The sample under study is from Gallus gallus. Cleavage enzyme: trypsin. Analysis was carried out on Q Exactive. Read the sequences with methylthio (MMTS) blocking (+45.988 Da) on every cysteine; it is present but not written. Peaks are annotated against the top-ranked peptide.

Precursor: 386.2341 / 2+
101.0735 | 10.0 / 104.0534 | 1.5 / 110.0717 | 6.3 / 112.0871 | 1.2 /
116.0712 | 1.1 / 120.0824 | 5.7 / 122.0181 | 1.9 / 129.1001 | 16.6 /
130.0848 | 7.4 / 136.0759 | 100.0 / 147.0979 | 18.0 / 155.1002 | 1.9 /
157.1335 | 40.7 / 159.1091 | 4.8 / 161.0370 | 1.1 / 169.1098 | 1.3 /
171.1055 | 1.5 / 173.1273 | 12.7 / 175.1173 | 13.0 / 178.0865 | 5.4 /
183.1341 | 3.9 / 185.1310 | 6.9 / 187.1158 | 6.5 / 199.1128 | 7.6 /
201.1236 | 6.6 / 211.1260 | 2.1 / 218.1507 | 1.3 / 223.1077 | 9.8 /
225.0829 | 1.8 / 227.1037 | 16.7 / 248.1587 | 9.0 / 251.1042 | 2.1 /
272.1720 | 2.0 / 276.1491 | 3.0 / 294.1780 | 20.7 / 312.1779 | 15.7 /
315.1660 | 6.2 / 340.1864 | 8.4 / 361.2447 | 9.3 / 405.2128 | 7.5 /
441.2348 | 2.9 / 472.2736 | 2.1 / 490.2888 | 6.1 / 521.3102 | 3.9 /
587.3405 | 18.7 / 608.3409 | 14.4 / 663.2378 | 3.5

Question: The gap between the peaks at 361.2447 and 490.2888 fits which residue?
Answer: Measured gap 129.0441 versus residue mass 129.0426: a match to glutamate (E).

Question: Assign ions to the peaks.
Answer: 248.16 -> y2 +TK, 361.24 -> y3 +L, 490.29 -> y4 +E, 587.34 -> y5 +P, 294.18 -> y5 2+, 185.13 -> b2 +AI, 130.08 -> y1-NH3, 472.27 -> y4-H2O, 157.13 -> a2, 340.19 -> int IPE, 441.23 -> int PELT

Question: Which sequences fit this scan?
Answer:
1) AIPELTK | fairly high

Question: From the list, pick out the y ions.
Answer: y2, y3, y4 and y5.

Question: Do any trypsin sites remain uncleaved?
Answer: No missed cleavages.